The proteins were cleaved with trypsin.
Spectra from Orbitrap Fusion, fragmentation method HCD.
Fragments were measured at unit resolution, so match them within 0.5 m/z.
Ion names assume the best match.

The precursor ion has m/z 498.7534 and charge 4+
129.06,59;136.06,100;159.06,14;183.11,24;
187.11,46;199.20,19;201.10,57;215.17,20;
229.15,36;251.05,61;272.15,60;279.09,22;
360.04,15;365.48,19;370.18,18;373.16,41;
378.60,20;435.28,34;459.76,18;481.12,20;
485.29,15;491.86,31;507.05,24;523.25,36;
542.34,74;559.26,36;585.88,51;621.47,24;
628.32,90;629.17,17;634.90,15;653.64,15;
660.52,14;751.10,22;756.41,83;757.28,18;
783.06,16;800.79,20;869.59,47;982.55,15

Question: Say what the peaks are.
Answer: [(136.06, "imm(Y)"), (628.32, "y5"), (756.41, "y6"), (542.34, "y9^2+"), (272.15, "y2"), (201.10, "a2"), (585.88, "y10^2+"), (869.59, "y7"), (229.15, "b2"), (435.28, "y7^2+"), (491.86, "y8^2+"), (507.05, "b4"), (621.47, "y11^2+"), (751.10, "b6"), (481.12, "y4-H2O"), (800.79, "y14^2+"), (757.28, "y6 M+1"), (629.17, "y5 M+1"), (982.55, "y8")]

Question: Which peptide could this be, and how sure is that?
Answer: LDYDEDASTLLKEVQPR
Estimated confidence: 99%
Other candidates: none

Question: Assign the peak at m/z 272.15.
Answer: That's y2 at m/z 272.15, in other words the last 2 residues (PR), charge 1+.